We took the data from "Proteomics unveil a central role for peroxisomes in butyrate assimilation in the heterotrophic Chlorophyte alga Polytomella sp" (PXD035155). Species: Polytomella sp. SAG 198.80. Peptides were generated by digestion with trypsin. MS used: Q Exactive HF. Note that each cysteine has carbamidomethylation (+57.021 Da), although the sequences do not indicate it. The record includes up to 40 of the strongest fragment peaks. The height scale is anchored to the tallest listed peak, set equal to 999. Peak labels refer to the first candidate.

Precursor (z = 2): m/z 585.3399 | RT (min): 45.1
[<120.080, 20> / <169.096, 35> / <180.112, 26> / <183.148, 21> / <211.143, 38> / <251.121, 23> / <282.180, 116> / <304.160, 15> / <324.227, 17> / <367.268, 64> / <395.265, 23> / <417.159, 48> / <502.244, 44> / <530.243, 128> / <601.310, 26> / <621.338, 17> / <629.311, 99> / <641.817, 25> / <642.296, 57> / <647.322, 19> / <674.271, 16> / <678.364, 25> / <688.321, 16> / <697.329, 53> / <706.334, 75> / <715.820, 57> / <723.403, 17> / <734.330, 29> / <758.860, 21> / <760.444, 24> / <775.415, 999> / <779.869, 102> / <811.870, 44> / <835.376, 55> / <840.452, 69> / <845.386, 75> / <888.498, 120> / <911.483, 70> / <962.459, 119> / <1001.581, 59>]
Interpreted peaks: 775.415 = y7 | 530.243 = int PGMML | 888.498 = y8 | 282.180 = b3 | 629.311 = int PGMMLV | 367.268 = a4 | 1001.581 = y9 | 417.159 = int PGMM | 211.143 = int PL | 169.096 = b2 | 678.364 = y6 | 395.265 = b4 | 183.148 = int PL-CO | 324.227 = int PLI | 621.338 = y5
Matches:
1. APLIPGMMLVK (99%)
Bond coverage: 5 of 10
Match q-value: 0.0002
Protein: Homoserine kinase (PPAR00522_LOCUS14099, A0A7S0V4A6)
Residues: 284-294